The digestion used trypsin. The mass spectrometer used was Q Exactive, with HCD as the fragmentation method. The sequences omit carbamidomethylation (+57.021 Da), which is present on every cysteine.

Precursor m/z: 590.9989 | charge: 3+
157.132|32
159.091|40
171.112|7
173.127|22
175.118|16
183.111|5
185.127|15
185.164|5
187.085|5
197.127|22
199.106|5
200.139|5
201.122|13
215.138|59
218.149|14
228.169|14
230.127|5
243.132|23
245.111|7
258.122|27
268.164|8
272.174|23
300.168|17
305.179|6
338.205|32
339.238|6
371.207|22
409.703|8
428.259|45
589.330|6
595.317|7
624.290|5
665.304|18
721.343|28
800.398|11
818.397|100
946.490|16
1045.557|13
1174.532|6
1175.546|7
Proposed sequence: ELLAWIVKPPGFDSAK [0.99]
Chemical formula: C85H131N19O22; Monoisotopic mass: 1769.9716 Da; Backbone bonds with an ion: 8 of 15; Measured neutral mass: 1769.975 Da; Order not shown by the fragments: E1-L2, L3-I6, G11-D13, A15-K16
Fragment assignments:
157.132|32 "int LA-CO"
159.091|40 "imm W"
171.112|7 "?"
173.127|22 "?"
175.118|16 "?"
183.111|5 "?"
185.127|15 "int LA"
185.164|5 "?"
187.085|5 "?"
197.127|22 "?"
199.106|5 "?"
200.139|5 "y2-H2O"
201.122|13 "y2-NH3"
215.138|59 "a2"
218.149|14 "y2"
228.169|14 "int VK"
230.127|5 "int AW-CO"
243.132|23 "b2"
245.111|7 "?"
258.122|27 "int AW"
268.164|8 "?"
272.174|23 "int WI-CO"
300.168|17 "int WI"
305.179|6 "y3"
338.205|32 "b3-H2O"
339.238|6 "?"
371.207|22 "int LAW"
409.703|8 "y8^2"
428.259|45 "?"
589.330|6 "?"
595.317|7 "b5-H2O"
624.290|5 "y6"
665.304|18 "?"
721.343|28 "y7"
800.398|11 "?"
818.397|100 "y8"
946.490|16 "y9"
1045.557|13 "y10"
1174.532|6 "?"
1175.546|7 "?"